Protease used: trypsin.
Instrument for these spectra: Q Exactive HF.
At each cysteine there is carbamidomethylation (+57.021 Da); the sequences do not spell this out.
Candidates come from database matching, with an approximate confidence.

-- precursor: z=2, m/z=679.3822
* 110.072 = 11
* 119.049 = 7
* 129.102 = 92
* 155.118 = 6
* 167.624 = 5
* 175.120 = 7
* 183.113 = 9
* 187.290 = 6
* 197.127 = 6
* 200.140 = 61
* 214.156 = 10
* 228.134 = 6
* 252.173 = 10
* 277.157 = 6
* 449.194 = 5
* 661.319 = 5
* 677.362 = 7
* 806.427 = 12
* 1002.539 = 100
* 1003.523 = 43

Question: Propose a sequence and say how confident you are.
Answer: NIKPVEQNFLR
Certainty: confident
Alternatives: n/a

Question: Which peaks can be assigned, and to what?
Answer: 175.120 (y1); 677.362 (y5); 806.427 (y6); 1002.539 (y8); 228.134 (b2); 200.140 (a2); 197.127 (internal PV)

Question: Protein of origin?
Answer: Probable cation-transporting ATPase exp7 (exp7, P35597), residues 649 to 659.

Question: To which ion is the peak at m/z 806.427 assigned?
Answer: Ion: y6. m/z: 806.427. Corresponds to the last 6 residues (EQNFLR), charge 1+.